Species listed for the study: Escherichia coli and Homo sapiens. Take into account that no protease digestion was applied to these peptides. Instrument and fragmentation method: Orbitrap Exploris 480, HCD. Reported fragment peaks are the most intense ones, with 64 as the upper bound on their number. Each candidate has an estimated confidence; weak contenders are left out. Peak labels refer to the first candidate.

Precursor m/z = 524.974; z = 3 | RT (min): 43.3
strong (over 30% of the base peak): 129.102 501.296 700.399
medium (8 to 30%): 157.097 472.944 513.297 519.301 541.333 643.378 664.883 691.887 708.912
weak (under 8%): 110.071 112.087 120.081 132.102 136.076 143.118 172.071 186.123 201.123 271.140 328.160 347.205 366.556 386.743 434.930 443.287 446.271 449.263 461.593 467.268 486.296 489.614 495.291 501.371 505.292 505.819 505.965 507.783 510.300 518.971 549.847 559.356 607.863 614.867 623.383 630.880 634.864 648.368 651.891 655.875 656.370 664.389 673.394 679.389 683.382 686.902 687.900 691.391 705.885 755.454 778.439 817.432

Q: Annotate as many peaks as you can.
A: imm R-NH3 (112.087), imm F (120.081), a2 (129.102), b2 (157.097), internal NG (172.071), internal VT (201.123), b3 (271.140), b4 (328.160), y3 (347.205), y7^2 (386.743), y12^3 (434.930), y8^2 (443.287), y4 (446.271), y13^3 (472.944), y14^3 (505.965), b10^2 (507.783), precursor-H2O^3 (518.971), precursor-NH3^3 (519.301), y10-NH3^2 (541.333), y10^2 (549.847), y5 (559.356), y11-NH3^2 (614.867), y11^2 (623.383), y12-NH3^2 (643.378), y12^2 (651.891), b13-NH3^2 (655.875), b13^2 (664.389), y13-NH3^2 (700.399), y13^2 (708.912), y7-NH3 (755.454)

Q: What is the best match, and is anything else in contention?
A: GVNGFGRIGRLVTRA (prob. 99%)